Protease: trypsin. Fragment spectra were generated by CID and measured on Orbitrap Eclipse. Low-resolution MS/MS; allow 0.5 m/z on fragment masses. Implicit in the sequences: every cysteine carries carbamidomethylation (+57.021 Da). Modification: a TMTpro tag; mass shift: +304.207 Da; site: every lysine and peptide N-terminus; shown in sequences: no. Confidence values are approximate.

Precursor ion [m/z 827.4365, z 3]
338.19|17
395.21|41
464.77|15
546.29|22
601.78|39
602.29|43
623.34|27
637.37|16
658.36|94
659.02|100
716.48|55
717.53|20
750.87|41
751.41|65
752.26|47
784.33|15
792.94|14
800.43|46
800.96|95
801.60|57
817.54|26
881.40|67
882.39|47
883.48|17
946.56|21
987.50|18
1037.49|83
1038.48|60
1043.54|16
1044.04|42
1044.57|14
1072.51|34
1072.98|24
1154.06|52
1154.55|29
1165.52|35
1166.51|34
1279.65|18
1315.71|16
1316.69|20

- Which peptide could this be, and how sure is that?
  AAVAVTEQQIQGVEEDLGYR
Posterior probability: 99%
Close rivals: n/a

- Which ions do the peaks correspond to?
  y2 = 338.19 | y3 = 395.21 | b3 = 546.29 | y5 = 623.34 | b10++ = 658.36 | b5 = 716.48 | b5 iso1 = 717.53 | b12++ = 751.41 | b13++ = 800.43 | b6 = 817.54 | y7 = 881.40 | y7 iso1 = 882.39 | b7 = 946.56 | b16++ = 987.50 | y9 = 1037.49 | y9 iso1 = 1038.48 | b17++ = 1044.04 | b18++ = 1072.51 | b19++ = 1154.06 | y10 = 1165.52 | b10 = 1315.71

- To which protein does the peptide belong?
  Knr4/Smi1-like domain-containing protein (KY5_3320c, A0A291Q9U5), residues 157 to 176.

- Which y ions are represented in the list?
  y2, y3, y5, y7, y9 and y10.